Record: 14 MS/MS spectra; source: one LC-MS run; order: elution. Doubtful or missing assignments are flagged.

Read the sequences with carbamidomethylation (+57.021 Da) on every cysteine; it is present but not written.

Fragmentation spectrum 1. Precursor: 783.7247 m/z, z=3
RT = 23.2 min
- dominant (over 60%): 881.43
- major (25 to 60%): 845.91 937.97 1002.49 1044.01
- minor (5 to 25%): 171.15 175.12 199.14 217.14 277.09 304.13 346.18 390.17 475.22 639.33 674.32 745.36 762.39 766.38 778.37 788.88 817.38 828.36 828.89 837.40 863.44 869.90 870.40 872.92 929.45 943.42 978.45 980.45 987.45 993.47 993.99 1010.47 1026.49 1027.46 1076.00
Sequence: VVM[Oxidation]EIANSPDFDREQIRGEK
Confidence: very likely, 90%
Mods: oxidation on M3
Residues whose order the peaks leave open: P9-D10, F11-K20
Ion assignments: a2 = 171.15, b2 = 199.14, M[Oxidation]E internal = 277.09, b3 = 346.18, M[Oxidation]EI internal = 390.17, b4 = 475.22, y10^2+ = 639.33, y12^2+ = 745.36, parent-64^3+ = 762.39, y13^2+ = 788.88, y14-17^2+ = 837.40, y14^2+ = 845.91, y15-17^2+ = 872.92, y15^2+ = 881.43, y16-17^2+ = 929.45, y16^2+ = 937.97, y17-18^2+ = 993.47, y17-17^2+ = 993.99, y17^2+ = 1002.49, y18-64^2+ = 1044.01, y18^2+ = 1076.00

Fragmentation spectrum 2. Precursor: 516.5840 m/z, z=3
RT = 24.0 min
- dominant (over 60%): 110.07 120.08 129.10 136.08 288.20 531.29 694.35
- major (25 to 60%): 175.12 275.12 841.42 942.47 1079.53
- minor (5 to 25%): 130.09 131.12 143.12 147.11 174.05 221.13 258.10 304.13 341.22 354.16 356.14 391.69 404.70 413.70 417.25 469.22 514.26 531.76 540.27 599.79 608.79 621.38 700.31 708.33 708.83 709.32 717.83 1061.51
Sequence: no confident match

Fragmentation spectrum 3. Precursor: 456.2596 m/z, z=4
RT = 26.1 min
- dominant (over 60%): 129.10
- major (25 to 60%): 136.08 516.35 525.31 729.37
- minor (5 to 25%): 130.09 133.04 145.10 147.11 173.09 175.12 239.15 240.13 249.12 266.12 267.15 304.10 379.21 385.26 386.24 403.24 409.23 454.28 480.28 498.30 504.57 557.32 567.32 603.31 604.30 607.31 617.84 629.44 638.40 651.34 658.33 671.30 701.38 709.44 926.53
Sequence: KVLTDQLDRLDHQLK
Confidence: toss-up, 60%
Ion assignments: y1-18 = 129.10, y1-17 = 130.09, y1 = 147.11, y4 = 525.31, b5 = 557.32

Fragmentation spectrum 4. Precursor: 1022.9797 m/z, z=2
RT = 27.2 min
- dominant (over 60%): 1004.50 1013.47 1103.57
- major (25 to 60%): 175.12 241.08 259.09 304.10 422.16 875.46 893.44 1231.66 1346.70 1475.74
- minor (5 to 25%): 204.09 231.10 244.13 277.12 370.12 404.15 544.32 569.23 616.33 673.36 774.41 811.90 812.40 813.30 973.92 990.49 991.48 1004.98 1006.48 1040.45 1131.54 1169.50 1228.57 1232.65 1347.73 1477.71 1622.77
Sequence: none found

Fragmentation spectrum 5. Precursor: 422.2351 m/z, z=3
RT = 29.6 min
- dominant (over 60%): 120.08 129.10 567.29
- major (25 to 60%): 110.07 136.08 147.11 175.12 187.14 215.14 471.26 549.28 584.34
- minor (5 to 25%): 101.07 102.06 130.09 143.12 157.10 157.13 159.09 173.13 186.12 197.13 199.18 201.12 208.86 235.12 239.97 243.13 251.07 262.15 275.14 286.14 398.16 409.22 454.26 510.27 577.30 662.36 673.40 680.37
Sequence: SIATKFGQDIGK
Confidence: long shot, 15%
Lower-ranked matches: TGYININWKR (long shot, 10%)
The evidence is split between these peptides.
Ion assignments under the best match: immonium Q = 101.07, immonium F = 120.08, y1-18 = 129.10, y1-17 = 130.09, y1 = 147.11, a2 = 173.13, y2-18 = 186.12, b2 = 201.12

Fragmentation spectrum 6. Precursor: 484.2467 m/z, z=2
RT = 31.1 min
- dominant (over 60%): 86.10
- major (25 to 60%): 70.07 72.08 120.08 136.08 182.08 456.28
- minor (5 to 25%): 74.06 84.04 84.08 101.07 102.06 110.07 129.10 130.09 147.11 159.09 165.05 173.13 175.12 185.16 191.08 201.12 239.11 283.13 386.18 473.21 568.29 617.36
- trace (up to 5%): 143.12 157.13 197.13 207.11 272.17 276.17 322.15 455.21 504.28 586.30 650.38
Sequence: KEMPKATY
Confidence: long shot, 30%
Ion assignments: immonium P = 70.07, immonium T = 74.06, immonium E-18 = 84.04, immonium K-17 = 84.08, immonium E = 102.06, immonium Y = 136.08, y1 = 182.08, y2 = 283.13

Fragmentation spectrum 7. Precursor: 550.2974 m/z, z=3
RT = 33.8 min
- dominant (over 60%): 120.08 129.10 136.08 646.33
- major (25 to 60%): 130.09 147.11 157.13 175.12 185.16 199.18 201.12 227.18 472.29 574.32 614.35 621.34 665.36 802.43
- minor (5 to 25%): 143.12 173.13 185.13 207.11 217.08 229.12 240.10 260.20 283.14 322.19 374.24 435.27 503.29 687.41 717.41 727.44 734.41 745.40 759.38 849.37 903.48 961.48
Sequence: not identified

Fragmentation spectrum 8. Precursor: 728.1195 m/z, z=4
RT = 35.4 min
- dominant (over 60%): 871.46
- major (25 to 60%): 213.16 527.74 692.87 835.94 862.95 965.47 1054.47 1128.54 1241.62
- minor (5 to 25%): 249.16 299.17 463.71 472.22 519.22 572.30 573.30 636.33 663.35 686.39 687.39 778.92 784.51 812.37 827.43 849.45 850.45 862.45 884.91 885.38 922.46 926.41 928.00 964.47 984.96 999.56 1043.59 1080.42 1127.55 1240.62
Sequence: AGAFEHQANQIANTAIQLANAGGNTNRR at M+1
Confidence: very likely, 90%
Mods: none
Residues whose order the peaks leave open: A1-A8, T14-A15, L18-R28
Ion assignments: IAN internal = 299.17, b9^2+ = 463.71, b10-17^2+ = 519.22, b10^2+ = 527.74, y11^2+ = 572.30, y12^2+ = 636.33, y13^2+ = 692.87, y15^2+ = 778.92, b8 = 812.37, y8-18 = 827.43, y16^2+ = 835.94, y17-18^2+ = 862.45, y17-17^2+ = 862.95, y17^2+ = 871.46, b9 = 926.41, y18^2+ = 928.00, b10 = 1054.47

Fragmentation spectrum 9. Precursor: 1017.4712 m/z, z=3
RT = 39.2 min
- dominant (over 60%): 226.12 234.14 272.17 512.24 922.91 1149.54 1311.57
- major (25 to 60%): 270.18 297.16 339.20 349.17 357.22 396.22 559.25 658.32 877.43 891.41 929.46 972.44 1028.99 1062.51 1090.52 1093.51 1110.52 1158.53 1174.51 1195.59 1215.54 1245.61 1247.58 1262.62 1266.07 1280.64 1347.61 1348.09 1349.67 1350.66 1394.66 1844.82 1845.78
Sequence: none found

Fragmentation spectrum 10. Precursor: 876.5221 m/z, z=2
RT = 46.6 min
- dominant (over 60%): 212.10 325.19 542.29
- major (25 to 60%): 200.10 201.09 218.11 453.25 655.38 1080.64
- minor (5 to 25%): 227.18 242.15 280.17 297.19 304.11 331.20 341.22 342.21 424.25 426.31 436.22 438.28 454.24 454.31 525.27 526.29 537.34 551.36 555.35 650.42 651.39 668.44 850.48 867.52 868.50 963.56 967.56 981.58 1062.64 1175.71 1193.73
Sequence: unassigned

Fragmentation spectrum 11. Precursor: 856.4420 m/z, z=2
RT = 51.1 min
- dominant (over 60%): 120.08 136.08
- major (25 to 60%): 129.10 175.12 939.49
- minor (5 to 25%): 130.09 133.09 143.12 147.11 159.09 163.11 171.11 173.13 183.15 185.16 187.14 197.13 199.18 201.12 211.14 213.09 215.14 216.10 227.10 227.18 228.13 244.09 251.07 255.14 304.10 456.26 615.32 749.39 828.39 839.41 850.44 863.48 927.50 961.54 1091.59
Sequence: no peptide assigned

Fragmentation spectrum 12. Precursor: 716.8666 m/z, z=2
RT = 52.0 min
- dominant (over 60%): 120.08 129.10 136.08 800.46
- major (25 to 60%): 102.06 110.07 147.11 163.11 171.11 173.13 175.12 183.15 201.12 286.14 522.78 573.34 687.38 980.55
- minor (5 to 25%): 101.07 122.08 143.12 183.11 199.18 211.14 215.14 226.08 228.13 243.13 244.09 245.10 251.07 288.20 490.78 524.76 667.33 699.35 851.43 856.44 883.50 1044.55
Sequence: no peptide assigned

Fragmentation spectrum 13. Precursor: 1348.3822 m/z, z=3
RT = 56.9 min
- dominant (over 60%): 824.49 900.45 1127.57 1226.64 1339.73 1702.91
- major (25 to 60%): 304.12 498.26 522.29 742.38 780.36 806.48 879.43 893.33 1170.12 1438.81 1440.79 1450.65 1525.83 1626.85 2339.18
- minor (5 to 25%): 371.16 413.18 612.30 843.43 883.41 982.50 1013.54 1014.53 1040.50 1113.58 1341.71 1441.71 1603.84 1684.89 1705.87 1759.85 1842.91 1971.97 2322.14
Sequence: not identified

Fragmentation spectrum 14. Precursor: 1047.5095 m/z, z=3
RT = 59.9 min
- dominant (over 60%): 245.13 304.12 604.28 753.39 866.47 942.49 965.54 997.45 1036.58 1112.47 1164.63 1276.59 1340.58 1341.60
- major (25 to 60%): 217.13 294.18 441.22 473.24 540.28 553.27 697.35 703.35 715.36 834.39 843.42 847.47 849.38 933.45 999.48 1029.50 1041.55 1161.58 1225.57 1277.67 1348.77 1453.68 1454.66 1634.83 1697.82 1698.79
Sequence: TQIM[Oxidation]FETFNSPAM[Oxidation]YVAIQAVLSLYASGR
Confidence: very likely, 90%
Mods: oxidation on M4 and oxidation on M13
Residues whose order the peaks leave open: T1-I3, M4-V15, A16-I17, S22-L23, Y24-R28
Ion assignments: y5 = 553.27, y7 = 753.39, b7-18 = 849.38, y8 = 866.47, y25^3+ = 933.45, y9 = 965.54, y10 = 1036.58, y11 = 1164.63, y13 = 1348.77
Likely also present: ASLSEGAVQVVAVNDPFIDLDYMVYM[Oxidation]FK (3+), giving y2 = 294.18, y3 = 441.22, y4 = 604.28, y5 = 703.35, b8 = 715.36, y6 = 834.39, b9 = 843.42, b10 = 942.49, y7 = 997.45, y9 = 1225.57, y11 = 1453.68

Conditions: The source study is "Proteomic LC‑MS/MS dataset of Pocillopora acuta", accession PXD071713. Organism: Pocillopora acuta. Experimental condition: material: whole larvae (pool of 10); time: stage 4 settler. Protease used: trypsin. Fragmentation by HCD; spectra measured on Q Exactive HF.